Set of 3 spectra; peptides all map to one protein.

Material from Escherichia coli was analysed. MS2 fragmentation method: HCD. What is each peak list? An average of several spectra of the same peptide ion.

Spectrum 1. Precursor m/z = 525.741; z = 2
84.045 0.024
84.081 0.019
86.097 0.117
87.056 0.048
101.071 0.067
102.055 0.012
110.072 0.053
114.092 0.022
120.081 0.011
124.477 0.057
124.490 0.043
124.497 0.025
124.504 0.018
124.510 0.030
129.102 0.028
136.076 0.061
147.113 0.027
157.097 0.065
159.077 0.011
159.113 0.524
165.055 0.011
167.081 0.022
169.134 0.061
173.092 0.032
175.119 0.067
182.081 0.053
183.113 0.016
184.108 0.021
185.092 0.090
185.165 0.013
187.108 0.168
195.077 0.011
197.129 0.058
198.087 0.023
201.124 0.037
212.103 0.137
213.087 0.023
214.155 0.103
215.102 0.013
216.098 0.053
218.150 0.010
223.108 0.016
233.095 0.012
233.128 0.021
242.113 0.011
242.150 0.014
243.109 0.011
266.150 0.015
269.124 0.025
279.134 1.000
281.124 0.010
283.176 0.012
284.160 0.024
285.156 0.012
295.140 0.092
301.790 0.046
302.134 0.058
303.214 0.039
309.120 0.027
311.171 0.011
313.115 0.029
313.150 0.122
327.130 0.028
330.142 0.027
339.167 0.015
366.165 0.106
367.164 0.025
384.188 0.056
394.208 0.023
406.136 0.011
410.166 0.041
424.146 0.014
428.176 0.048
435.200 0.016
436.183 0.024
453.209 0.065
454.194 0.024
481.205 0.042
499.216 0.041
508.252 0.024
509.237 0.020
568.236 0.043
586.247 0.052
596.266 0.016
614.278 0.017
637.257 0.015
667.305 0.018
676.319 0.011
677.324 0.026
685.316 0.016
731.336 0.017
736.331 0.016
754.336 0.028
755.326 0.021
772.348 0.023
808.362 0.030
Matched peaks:
y1 +Y	182.081
y2 +P	279.134
y3 +S	366.165
b2 +SV	187.108
b3 +D	302.134
b6 +PNT	614.278
b7 +A	685.316
b8 +S	772.348
y7-H2O	731.336
b6-H2O	596.266
b7-H2O	667.305
b8-H2O	754.336
b8-NH3	755.326
a2	159.113
SP-CO internal	157.097
AS internal	159.077
SP-H2O internal	167.081
TA internal	173.092
PN-CO internal	184.108
SP internal	185.092
NT-H2O internal	198.087
PN internal	212.103
DP internal	213.087
VD internal	215.102
NT internal	216.098
PNT-H2O internal	295.140
PNT internal	313.150
DPN internal	327.130
PNTA internal	384.188
DPNT internal	428.176
imm(N)	87.056
imm(Y)	136.076
y3 iso1	367.164
Candidate: SVDPNTASPY (prob. 99%)

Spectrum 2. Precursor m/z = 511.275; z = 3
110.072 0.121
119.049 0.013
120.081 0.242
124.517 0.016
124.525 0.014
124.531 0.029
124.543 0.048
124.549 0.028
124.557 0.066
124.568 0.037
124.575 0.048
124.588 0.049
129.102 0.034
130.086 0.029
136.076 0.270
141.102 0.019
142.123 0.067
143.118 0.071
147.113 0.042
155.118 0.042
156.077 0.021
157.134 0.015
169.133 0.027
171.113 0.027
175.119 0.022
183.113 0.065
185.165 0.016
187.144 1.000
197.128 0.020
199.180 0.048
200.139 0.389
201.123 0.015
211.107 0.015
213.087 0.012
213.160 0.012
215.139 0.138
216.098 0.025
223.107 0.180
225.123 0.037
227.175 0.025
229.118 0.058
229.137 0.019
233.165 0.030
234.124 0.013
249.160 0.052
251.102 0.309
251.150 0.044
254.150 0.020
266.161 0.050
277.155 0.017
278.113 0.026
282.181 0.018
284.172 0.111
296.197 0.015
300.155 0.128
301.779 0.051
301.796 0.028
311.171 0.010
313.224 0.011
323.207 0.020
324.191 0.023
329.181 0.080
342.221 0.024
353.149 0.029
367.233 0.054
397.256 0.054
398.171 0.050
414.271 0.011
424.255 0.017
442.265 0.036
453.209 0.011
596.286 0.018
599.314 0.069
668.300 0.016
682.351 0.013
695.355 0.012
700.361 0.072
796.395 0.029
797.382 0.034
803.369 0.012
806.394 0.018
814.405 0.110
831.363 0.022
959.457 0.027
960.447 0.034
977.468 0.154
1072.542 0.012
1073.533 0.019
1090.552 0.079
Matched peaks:
y1 +K	147.113
y2 +H	284.172
y3 +L	397.256
y5 +SD	599.314
y6 +T	700.361
y7 +N	814.405
y8 +Y	977.468
y9 +L	1090.552
b2 +TI	215.139
b3 +N	329.181
b4 +L	442.265
y1-H2O	129.102
y1-NH3	130.086
y2-H2O	266.161
y6-H2O	682.351
y7-H2O	796.395
y7-NH3	797.382
y8-H2O	959.457
y8-NH3	960.447
y9-H2O	1072.542
y9-NH3	1073.533
b2-H2O	197.128
b3-H2O	311.171
b4-H2O	424.255
a2	187.144
a4	414.271
LL-CO internal	199.180
DL-CO internal	201.123
NT internal	216.098
LL internal	227.175
DL internal	229.118
LY-CO internal	249.160
LH internal	251.150
LY internal	277.155
YN internal	278.113
SDLH internal	453.209
imm(H)	110.072
imm(Y)	136.076
Candidate: TINLLYNTSDLHK (prob. 99%)

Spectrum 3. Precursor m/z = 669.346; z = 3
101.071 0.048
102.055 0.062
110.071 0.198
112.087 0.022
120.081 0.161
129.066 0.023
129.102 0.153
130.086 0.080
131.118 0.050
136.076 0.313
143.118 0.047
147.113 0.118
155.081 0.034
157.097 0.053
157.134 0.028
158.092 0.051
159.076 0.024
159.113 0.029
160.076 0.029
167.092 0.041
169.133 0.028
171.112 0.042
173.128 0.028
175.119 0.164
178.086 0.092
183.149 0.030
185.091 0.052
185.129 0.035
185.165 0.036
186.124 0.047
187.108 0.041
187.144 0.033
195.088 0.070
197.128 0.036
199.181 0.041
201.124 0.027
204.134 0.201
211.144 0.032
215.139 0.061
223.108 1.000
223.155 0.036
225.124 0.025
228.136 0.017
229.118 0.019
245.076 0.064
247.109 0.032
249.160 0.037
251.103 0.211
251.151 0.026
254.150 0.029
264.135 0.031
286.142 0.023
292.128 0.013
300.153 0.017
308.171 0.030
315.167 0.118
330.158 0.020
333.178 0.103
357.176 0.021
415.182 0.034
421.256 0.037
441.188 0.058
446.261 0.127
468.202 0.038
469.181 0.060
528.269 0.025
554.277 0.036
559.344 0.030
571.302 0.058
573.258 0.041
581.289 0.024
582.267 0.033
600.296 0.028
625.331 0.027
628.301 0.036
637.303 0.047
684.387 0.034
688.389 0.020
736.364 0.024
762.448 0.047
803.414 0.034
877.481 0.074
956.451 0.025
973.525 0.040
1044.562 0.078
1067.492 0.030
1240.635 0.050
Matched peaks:
y1 +K	147.113
y2 +G	204.134
y3 +E	333.178
y3++	167.092
y4 +L	446.261
y5 +I	559.344
y6 +E	688.389
y7 +D	803.414
y9 +GI	973.525
y10 +A	1044.562
b2 +SY	251.103
y1-H2O	129.102
y1-NH3	130.086
y2-H2O	186.124
y2-NH3	187.108
y3-H2O	315.167
b5-H2O	637.303
a2	223.108
AG internal	129.066
GI-CO internal	143.118
IA-CO internal	157.134
GI internal	171.112
IA internal	185.129
GH internal	195.088
ID-CO internal	201.124
HI-CO internal	223.155
ID internal	229.118
DE internal	245.076
HI internal	251.151
QY-CO internal	264.135
GID internal	286.142
QY internal	292.128
LEG internal	300.153
GHI internal	308.171
AGID internal	357.176
GIDE internal	415.182
imm(Q)	101.071
imm(E)	102.055
imm(H)	110.071
imm(Y)	136.076
Candidate: SYLQYGHIAGIDEILEGK (prob. 99%)

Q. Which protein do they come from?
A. Periplasmic oligopeptide-binding protein OppA (oppA, P23843).

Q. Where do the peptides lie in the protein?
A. SVDPNTASPY (126-135), SYLQYGHIAGIDEILEGK (137-154), TINLLYNTSDLHK (386-398).

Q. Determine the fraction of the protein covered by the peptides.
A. The sequence coverage is 41 of 543 residues, equal to 8%.